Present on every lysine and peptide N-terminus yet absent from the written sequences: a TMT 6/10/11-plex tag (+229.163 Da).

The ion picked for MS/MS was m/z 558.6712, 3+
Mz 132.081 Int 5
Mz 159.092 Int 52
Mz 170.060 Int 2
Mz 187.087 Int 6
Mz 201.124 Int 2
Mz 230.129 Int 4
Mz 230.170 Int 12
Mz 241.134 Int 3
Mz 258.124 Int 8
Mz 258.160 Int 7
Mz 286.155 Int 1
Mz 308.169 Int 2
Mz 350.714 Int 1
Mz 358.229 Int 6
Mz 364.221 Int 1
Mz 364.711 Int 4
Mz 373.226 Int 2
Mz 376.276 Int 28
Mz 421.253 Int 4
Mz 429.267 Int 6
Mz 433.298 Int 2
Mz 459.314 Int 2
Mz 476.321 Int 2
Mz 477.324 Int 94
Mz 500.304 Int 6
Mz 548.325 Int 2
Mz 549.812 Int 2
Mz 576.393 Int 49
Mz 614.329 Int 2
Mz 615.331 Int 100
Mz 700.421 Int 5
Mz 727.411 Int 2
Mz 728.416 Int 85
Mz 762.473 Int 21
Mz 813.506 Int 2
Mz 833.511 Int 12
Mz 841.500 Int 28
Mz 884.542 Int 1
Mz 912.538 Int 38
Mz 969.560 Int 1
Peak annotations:
ion	m/z
y1+ +K	376.28
y2+ +T	477.32
y3+ +V	576.39
y4+ +W	762.47
y5+ +A	833.51
b1+ +Q	358.23
b2+ +A	429.27
b3+ +A	500.30
b4+ +D	615.33
b5+ +I	728.42
b6+ +I	841.50
b7+ +A	912.54
y2-H2O+	459.31
y4-NH3++	373.23
a5+	700.42
a6+	813.51
a7+	884.54
internal VT	201.12
internal AW-CO	230.13
internal AW	258.12
internal WV-CO	258.16
internal WV	286.16
imm(W)	159.09
intact tag	230.17
Sequence: QAADIIAWVTK
Estimated probability: 0.99
Precursor neutral mass: 1672.992 Da

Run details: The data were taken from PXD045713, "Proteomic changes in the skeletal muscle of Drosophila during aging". The origin of the sample is Drosophila melanogaster. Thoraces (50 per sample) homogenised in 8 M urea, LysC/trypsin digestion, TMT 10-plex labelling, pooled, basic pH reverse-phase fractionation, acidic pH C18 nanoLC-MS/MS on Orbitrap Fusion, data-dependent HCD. The sample: run type: fraction series; strain: w1118; material: thorax (skeletal muscle), male; mixed conditions: age 1 week and 8 weeks; fraction: 11. Digestion enzyme: trypsin. Run on Orbitrap Fusion, fragmented with HCD.